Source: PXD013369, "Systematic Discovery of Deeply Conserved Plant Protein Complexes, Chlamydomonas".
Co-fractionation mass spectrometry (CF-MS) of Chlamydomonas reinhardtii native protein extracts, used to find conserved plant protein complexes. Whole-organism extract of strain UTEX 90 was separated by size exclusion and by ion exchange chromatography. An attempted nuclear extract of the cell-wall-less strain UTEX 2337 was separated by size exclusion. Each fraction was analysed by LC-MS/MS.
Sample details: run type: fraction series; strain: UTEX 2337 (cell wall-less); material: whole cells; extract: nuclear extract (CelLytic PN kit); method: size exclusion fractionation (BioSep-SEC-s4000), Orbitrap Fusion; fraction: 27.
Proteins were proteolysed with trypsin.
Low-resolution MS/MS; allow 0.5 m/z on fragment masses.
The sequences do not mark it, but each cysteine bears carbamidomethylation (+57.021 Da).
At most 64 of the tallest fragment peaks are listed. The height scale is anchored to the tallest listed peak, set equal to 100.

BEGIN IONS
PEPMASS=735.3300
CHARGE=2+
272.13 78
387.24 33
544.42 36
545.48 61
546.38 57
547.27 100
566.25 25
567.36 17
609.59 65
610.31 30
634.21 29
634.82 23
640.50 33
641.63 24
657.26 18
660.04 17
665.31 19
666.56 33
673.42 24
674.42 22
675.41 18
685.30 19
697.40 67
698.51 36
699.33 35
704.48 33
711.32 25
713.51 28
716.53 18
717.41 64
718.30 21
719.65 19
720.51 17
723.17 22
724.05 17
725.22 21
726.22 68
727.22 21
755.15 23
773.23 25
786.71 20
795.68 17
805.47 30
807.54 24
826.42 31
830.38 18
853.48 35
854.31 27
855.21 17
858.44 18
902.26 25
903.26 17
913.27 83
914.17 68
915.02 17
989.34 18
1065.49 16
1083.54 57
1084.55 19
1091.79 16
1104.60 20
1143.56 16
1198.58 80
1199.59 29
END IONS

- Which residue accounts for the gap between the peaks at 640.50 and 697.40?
  The difference is 56.90, which corresponds to glycine (G), residue mass 57.02.

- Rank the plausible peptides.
  TTYDYEGPGVDPR (secure)

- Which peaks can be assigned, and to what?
  272.13  y2
387.24  y3
640.50  y6
697.40  y7
698.51  y7 iso1
726.22  parent-18(2+)
773.23  b6
826.42  y8
830.38  b7
1065.49  b10-18
1083.54  b10
1084.55  b10 iso1
1104.60  y10
1198.58  b11
1199.59  b11 iso1

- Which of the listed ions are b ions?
  b6, b7, b10 and b11.

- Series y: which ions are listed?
  y2, y3, y6, y7, y8 and y10.

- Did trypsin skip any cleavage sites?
  No missed sites.

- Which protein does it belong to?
  Kinesin-like protein (FLA8, A7LGV1), residues 704 to 716 (other genes whose proteins hold it: 1).